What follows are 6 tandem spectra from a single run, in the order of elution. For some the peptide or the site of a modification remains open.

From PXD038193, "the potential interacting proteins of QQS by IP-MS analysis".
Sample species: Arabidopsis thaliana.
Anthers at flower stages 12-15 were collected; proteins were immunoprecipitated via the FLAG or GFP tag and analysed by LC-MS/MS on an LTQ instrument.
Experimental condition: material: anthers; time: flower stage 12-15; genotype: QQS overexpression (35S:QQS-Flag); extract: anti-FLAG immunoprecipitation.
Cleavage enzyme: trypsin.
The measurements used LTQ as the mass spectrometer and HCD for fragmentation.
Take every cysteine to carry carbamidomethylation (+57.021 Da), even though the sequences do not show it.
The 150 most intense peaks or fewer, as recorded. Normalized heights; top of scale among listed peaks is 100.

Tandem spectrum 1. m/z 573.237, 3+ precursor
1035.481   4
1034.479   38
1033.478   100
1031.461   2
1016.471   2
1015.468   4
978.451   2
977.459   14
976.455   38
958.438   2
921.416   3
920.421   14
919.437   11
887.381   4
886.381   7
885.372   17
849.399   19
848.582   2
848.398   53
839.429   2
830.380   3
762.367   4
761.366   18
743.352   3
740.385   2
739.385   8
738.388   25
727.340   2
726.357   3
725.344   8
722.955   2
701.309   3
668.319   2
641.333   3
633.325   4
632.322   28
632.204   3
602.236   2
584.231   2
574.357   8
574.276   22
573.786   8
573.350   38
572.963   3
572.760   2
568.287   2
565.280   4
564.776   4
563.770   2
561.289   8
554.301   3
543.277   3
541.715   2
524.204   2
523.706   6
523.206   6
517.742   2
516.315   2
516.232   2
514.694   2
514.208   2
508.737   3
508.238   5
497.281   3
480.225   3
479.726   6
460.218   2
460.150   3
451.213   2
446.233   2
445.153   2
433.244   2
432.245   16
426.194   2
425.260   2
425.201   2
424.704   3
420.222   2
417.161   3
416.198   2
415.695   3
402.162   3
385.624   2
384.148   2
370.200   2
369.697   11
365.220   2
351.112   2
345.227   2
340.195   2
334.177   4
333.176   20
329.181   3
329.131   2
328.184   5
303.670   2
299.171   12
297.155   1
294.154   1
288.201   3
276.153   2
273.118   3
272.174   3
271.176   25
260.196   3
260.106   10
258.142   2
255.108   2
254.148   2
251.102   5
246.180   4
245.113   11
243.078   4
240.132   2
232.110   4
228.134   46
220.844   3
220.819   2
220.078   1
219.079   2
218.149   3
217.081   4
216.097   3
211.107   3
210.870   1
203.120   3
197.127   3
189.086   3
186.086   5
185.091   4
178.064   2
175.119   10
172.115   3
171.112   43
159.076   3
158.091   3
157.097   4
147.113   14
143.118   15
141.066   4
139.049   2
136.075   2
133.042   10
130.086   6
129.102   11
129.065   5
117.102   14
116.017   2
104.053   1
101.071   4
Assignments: y1+ 175.119; y2+ 288.201; y3+ 425.260; y4+ 554.301; y5+ 641.333; y6+ 738.388; y6++ 369.697; y7+ 839.429; y7++ 420.222; b2+ 185.091; b4+ 460.150; b6+ 632.204; y1-NH3+ 158.091; y2-NH3+ 271.176; a2+ 157.097; C(cam) immonium 133.042; y6++ 13C 370.200; y6+ 13C 739.385; y6+ 13C2 740.385
Ranked matches:
1. PSCDGDSCTPSEHLR, probability 0.90
Calculated monoisotopic mass: 1716.6832 Da | Bonds covered: 10 of 14 | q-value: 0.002

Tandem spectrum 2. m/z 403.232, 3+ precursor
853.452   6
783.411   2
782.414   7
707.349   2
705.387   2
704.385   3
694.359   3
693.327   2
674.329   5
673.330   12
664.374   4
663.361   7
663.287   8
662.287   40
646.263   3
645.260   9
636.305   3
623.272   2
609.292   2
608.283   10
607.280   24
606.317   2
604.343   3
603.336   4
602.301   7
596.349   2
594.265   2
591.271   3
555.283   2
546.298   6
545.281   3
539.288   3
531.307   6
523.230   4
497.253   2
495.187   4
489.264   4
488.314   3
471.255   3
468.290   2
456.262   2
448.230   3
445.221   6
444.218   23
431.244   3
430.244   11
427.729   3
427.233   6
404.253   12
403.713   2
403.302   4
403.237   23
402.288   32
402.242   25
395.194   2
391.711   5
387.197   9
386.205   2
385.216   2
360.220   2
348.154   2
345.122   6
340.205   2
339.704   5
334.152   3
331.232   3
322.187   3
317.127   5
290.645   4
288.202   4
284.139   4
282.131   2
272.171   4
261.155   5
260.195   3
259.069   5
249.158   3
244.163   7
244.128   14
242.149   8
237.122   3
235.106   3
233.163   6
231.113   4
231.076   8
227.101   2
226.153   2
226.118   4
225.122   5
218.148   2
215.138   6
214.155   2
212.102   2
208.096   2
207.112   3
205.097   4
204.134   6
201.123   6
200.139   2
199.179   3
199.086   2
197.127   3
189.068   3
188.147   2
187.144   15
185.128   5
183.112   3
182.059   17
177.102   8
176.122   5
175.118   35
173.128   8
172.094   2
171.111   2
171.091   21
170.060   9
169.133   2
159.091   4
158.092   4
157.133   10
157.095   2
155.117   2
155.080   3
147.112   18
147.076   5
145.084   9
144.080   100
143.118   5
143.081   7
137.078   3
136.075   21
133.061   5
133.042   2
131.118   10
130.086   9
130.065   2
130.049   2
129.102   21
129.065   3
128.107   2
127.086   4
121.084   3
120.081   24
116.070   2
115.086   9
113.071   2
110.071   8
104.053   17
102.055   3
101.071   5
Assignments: y1+ 147.112; y2+ 260.195; y3+ 331.232; y4+ 468.290; y5+ 596.349; y7+ 782.414; y7++ 391.711; y8+ 853.452; y8++ 427.233; b2+ 242.149; y1-H2O+ 129.102; y1-NH3+ 130.086; y10-NH3++ 539.288; b2-NH3+ 225.122; a2+ 214.155; prec++ 604.343; Q immonium 101.071; E immonium 102.055; H immonium 110.071; y7+ 13C 783.411
Ranked matches:
1. LQLAGEQHALK, probability 0.90
Calculated monoisotopic mass: 1206.6721 Da | Bonds covered: 8 of 10 | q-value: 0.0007

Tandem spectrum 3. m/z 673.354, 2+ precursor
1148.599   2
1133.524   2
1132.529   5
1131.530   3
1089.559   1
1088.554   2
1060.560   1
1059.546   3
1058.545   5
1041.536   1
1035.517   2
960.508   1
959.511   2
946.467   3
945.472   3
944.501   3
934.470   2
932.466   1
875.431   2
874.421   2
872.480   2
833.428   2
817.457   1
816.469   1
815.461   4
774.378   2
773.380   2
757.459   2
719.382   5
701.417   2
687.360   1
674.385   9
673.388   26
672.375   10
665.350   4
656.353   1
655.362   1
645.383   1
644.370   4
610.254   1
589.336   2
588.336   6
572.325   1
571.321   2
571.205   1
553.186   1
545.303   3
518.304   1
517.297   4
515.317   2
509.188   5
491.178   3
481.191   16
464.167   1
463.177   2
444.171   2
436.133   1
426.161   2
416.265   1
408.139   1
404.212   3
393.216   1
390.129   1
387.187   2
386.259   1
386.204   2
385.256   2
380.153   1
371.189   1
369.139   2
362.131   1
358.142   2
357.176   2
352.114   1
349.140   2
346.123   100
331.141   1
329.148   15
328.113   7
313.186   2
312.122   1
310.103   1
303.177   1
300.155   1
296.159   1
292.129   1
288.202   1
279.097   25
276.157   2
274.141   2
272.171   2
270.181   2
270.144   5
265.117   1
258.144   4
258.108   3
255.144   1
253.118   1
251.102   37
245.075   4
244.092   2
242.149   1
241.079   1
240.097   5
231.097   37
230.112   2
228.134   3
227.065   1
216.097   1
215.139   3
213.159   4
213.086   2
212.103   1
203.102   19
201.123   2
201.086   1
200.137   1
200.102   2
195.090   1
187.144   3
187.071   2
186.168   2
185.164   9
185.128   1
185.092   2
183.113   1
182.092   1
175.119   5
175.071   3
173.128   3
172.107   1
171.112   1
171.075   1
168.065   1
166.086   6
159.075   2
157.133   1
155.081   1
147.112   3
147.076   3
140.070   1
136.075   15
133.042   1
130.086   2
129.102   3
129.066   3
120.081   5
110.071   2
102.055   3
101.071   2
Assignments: y1+ 147.112; y2+ 276.157; y3+ 404.212; y4+ 517.297; y5+ 588.336; y6+ 701.417; y7+ 815.461; y8+ 944.501; y9+ 1058.545; b2+ 175.071; y1-H2O+ 129.102; y1-NH3+ 130.086; y2-H2O+ 258.144; y3-H2O+ 386.204; y3-NH3+ 387.187; b3-H2O+ 270.144; a2+ 147.076; Q immonium 101.071; E immonium 102.055; y4+ 13C 518.304; y5+ 13C 589.336; y7+ 13C 816.469; y9+ 13C 1059.546
Ranked matches:
1. SSLNENLALQEK, probability 0.90
Calculated monoisotopic mass: 1344.6885 Da | Bonds covered: 10 of 11 | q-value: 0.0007

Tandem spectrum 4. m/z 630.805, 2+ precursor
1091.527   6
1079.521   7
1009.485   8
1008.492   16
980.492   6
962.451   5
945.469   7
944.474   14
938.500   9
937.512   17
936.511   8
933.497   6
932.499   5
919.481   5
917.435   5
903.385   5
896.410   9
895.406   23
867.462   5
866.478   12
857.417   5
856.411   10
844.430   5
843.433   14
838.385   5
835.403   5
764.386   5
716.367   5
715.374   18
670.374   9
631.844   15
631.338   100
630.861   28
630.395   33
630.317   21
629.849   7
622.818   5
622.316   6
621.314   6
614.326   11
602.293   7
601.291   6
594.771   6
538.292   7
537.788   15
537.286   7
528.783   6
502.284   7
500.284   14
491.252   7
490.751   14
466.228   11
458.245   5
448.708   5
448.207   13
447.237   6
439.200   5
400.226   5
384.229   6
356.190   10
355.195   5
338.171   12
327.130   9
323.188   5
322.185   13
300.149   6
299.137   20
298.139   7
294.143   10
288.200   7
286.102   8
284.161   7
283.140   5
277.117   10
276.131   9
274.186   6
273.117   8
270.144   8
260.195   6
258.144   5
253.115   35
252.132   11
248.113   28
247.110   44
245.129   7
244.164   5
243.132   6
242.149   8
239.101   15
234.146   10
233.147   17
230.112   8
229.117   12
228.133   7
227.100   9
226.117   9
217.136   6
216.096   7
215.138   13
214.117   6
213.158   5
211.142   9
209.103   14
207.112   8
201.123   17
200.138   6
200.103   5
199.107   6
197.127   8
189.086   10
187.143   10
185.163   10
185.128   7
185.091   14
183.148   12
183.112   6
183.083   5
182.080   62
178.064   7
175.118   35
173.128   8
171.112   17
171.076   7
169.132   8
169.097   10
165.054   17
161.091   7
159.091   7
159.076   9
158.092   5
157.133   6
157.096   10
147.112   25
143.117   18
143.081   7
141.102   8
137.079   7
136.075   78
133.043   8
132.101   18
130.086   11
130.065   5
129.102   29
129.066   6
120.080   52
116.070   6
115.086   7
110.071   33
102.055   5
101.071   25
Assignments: y1+ 182.080; y2+ 253.115; b2+ 185.091; b3+ 284.161; b8+ 838.385; b9+ 895.406; b9++ 448.207; b10+ 1008.492; b11+ 1079.521; b9-H2O++ 439.200; a2+ 157.096; a10+ 980.492; internal GLA 242.149; internal VGT 258.144; internal PVGT 355.195; H immonium 110.071; C(cam) immonium 133.043; Y immonium 136.075; Y immonium 13C 137.079; y1+ 13C 183.083; b9++ 13C 448.708; b9+ 13C 896.410
Ranked matches:
1. SPVGTHCVGLAY, probability 0.50

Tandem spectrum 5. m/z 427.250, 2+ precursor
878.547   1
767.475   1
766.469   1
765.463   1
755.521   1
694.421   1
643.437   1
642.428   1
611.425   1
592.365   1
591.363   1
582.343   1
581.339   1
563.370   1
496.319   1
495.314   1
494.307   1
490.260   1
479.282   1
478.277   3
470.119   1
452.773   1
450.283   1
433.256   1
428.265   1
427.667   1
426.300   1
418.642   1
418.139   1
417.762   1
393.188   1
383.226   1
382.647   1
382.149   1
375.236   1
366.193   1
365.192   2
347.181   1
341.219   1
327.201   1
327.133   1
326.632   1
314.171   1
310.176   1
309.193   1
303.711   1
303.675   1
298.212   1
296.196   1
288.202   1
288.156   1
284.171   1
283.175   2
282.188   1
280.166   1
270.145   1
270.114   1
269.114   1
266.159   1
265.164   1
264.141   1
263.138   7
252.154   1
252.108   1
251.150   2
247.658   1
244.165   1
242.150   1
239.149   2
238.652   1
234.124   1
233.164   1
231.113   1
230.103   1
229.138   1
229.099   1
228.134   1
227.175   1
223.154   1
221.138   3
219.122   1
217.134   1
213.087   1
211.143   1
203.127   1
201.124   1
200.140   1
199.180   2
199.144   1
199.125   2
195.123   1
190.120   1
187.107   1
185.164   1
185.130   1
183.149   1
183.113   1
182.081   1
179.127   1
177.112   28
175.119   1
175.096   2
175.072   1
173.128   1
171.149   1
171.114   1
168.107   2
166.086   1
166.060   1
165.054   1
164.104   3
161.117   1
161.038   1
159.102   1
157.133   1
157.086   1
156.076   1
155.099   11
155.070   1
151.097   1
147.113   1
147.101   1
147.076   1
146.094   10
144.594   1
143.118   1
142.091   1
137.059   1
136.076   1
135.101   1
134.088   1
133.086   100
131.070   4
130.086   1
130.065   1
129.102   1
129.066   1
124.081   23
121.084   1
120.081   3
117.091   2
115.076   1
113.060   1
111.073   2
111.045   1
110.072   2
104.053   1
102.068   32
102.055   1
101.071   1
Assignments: y1+ 166.086; y2+ 263.138; b2+ 251.150; b3+ 365.192; b4+ 478.277; b5+ 591.363; b3-H2O+ 347.181; a2+ 223.154; a4+ 450.283; a5+ 563.370; H immonium 110.072; F immonium 120.081; F immonium 13C 121.084; b2+ 13C 252.154; y2+ 13C 264.141; b3+ 13C 366.193; b4+ 13C 479.282; b5+ 13C 592.365
Ranked matches:
1. LHNLLPF, probability 0.55

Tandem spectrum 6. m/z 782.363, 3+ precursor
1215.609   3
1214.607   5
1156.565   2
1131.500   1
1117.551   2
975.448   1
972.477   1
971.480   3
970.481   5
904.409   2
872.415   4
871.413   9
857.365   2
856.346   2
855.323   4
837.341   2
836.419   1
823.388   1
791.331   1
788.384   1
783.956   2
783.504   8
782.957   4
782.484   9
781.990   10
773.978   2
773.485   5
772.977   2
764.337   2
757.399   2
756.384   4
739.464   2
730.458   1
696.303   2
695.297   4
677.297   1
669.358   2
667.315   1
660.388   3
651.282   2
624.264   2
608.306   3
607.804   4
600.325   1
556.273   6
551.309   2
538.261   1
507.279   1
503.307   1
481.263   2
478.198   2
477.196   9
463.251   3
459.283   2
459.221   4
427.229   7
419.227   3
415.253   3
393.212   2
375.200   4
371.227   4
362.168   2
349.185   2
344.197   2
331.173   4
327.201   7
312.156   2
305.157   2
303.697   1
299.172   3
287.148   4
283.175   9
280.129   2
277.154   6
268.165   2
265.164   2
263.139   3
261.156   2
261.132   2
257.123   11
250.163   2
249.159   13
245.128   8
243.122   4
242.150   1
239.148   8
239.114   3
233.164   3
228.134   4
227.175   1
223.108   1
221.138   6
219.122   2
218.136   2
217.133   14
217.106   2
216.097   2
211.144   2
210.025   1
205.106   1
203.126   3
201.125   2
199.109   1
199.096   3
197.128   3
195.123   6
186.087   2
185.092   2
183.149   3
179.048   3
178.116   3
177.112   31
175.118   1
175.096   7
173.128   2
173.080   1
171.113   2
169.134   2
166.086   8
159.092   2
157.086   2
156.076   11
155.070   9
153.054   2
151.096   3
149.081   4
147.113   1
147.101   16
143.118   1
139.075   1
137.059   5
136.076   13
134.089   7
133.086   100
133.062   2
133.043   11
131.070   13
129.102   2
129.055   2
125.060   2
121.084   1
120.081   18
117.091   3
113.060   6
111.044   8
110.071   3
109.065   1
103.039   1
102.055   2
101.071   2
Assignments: y1+ 156.076; y2+ 257.123; y4+ 427.229; y5+ 556.273; y6+ 669.358; y7+ 756.384; y8+ 871.413; y9+ 970.481; y10+ 1117.551; y11+ 1214.607; y11++ 607.804; b2+ 277.154; y2-H2O+ 239.114; y5-H2O+ 538.261; a2+ 249.159; internal PFV 344.197; internal YPT 362.168; internal PFVD 459.221; internal PTYD 477.196; internal PTYDF 624.264; internal PTYDFA 695.297; E immonium 102.055; H immonium 110.071; F immonium 120.081; C(cam) immonium 133.043; Y immonium 136.076; F immonium 13C 121.084; a2+ 13C 250.163; internal PTYD 13C 478.198; y11++ 13C 608.306; internal PTYDFA 13C 696.303; y8+ 13C 872.415; y9+ 13C 971.480; y9+ 13C2 972.477; y11+ 13C 1215.609
Ranked matches:
1. IYPTYDFACPFVDSLEGITH, probability 0.99
Calculated monoisotopic mass: 2344.0722 Da | Bonds covered: 11 of 19 | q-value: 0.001